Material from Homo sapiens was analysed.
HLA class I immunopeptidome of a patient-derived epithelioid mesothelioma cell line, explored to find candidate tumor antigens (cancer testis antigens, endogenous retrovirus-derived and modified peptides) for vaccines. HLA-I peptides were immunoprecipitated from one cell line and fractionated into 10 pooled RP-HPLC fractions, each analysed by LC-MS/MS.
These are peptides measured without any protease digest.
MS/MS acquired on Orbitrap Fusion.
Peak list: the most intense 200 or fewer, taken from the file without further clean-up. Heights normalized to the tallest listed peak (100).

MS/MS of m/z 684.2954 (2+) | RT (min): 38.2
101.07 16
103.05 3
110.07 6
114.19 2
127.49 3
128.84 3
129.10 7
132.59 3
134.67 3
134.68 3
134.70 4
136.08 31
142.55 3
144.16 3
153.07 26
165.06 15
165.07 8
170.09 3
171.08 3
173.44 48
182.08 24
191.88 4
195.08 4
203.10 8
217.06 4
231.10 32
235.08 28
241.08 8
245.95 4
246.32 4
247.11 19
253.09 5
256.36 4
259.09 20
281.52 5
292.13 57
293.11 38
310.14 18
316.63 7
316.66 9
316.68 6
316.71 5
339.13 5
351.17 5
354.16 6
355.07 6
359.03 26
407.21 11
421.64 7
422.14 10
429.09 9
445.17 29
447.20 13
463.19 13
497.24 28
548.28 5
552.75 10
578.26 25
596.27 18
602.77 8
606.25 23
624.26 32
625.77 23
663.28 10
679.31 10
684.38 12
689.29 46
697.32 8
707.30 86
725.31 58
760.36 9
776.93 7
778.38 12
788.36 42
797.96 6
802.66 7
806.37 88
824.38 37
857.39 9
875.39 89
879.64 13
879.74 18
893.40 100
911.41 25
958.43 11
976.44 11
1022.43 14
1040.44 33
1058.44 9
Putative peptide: EELDHTVSM(+15.99)QY, 99%
Mods: oxidation on M9
Formula: C57H86N14O23S
Theoretical neutral mass: 1366.5711 Da
Mass error: +3.8 ppm
Matched intensity: 52%
Bond coverage: 7 of 10
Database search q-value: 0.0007
Protein match: LIM domain kinase 2 (LIMK2, P53671)
Species: Homo sapiens
Fragment annotation: 182.08 (y1), 310.14 (y2), 259.09 (b2), 624.26 (b5), 725.31 (b6), 824.38 (b7), 911.41 (b8), 1058.44 (b9), 292.13 (y2-18), 293.11 (y2-17), 241.08 (b2-18), 354.16 (b3-18), 606.25 (b5-18), 707.30 (b6-18), 806.37 (b7-18), 893.40 (b8-18), 447.20 (b8-18(2+)), 1040.44 (b9-18), 231.10 (a2), 596.27 (a5), 697.32 (a6), 217.06 (int(SM(+15.99)-18)), 235.08 (int(SM(+15.99))), 253.09 (int(DH)), 101.07 (imm(Q)), 110.07 (imm(H)), 136.08 (imm(Y))